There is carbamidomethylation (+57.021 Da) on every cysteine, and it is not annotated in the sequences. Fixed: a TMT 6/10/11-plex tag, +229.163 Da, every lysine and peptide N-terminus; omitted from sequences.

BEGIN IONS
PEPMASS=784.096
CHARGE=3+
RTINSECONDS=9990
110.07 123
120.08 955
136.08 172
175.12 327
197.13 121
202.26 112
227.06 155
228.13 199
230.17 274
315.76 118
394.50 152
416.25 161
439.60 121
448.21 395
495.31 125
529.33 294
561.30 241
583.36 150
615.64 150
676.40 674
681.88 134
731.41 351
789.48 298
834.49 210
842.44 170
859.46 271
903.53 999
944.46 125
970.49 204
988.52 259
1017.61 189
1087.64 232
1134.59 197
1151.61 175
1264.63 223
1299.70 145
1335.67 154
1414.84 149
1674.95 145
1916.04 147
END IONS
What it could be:
* WLFLNLAEFQQGLIGTDR: near certain
Modified residues: only the fixed ones
Molecular formula: C107[13C]4H169N26[15N]O29
Monoisotopic mass: 2349.2684 Da
Explained intensity: 64%
Cleavages seen: 12 of 17
Protein match: Acyl-coenzyme A oxidase (ACOX3, A0ABI7Z2U2)
Protein's organism: Felis catus
Assigned peaks:
y_1 175.12
y_4 448.21
y_5 561.30
y_7 731.41
y_8 859.46
y_10 1134.59
b_1 416.25
b_2 529.33
b_3 676.40
b_4 789.48
b_5 903.53
b_7 1087.64
y_8-NH3 842.44
y_9-NH3 970.49
internal LN 228.13
imm F 120.08
tag ion 230.17

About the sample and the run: Sample from Felis catus. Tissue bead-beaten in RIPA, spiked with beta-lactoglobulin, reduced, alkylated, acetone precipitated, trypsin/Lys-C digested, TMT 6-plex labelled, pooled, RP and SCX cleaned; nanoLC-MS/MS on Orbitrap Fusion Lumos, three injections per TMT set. Protein digestion was performed with trypsin. The experiment used Orbitrap Fusion Lumos as its mass spectrometer.